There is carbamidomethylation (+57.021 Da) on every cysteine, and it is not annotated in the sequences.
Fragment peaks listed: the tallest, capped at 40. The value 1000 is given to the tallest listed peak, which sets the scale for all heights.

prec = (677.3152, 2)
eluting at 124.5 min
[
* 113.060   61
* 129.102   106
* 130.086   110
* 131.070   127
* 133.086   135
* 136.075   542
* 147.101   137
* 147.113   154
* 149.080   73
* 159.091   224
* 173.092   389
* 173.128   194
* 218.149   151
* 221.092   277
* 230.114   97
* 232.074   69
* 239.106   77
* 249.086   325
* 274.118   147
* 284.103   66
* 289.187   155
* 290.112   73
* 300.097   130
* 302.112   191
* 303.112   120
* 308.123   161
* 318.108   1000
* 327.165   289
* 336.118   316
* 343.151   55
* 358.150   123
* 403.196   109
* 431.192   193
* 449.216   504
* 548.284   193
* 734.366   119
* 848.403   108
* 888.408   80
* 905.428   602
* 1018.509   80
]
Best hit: [Formyl]-GYSLGNWVCAAK (prob. 85%); alternatively another sequence or form (prob. 15%)
Modifications: formylation on the N-terminus
Theoretical neutral mass: 1352.6183 Da
Mass error: -1.8 ppm
Bond coverage: 9 of 11
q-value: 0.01
Protein: Lysozyme C (LYZ, P00698)
Taxon: Gallus gallus
Assigned peaks: 147.113 [y1 +K], 218.149 [y2 +A], 289.187 [y3 +A], 449.216 [y4 +C], 548.284 [y5 +V], 734.366 [y6 +W], 848.403 [y7 +N], 1018.509 [y9 +LG], 249.086 [b2 +[Formyl]-GY], 336.118 [b3 +S], 129.102 [y1-H2O], 130.086 [y1-NH3], 888.408 [y8-NH3], 318.108 [b3-H2O], 431.192 [b4-H2O], 221.092 [a2], 308.123 [a3], 232.074 [internal CA], 303.112 [internal CAA], 358.150 [internal GNW], 136.075 [Imm-Y], 159.091 [Imm-W]

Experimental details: Organisms in this study: Mycobacterium tuberculosis and Homo sapiens. Enzymatic digestion was performed using trypsin. Spectra from Q Exactive, fragmentation method HCD.